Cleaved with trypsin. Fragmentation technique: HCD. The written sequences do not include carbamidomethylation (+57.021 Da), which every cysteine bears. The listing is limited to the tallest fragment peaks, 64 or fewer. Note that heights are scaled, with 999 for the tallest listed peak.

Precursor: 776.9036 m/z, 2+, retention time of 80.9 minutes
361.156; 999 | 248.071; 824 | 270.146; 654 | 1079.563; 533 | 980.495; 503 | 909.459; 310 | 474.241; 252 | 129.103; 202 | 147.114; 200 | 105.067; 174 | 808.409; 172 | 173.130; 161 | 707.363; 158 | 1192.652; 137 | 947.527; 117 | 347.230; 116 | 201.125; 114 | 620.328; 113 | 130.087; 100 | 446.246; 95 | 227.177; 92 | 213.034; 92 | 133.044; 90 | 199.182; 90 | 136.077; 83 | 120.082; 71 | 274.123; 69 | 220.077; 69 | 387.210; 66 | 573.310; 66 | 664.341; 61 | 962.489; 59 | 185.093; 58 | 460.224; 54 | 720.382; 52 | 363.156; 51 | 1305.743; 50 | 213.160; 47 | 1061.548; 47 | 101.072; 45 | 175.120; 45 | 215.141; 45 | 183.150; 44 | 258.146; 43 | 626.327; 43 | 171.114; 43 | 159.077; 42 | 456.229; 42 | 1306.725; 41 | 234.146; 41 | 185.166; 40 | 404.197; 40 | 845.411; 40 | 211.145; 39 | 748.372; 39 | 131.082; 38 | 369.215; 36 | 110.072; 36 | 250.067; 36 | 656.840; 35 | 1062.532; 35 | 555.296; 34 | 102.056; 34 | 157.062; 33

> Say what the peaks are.
y1 (147.114), y3 (347.230), y6 (620.328), y7 (707.363), y8 (808.409), y9 (909.459), y10 (980.495), y11 (1079.563), y12 (1192.652), y13 (1305.743), b2 (248.071), b3 (361.156), b4 (474.241), b5 (573.310), y1-H2O (129.103), y1-NH3 (130.087), y10-H2O (962.489), y11-H2O (1061.548), y11-NH3 (1062.532), b4-H2O (456.229), b5-H2O (555.296), a2 (220.077), a4 (446.246), internal VA (171.114), internal SI-CO (173.130), internal IV-CO (185.166), internal LI-CO (199.182), internal SI (201.125), internal IV (213.160), internal LI (227.177), internal CL (274.123), internal CLI (387.210), imm(E) (102.056), imm(C(cam)) (133.044)

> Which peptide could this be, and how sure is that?
SCLIVATTSGSESIK
Confidence: confident

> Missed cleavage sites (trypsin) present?
Missed sites: 0.

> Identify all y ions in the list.
y1, y3, y6, y7, y8, y9, y10, y11, y12 and y13.

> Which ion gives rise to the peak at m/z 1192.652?
m/z 1192.652: y12, the last 12 residues (IVATTSGSESIK), charge 1+.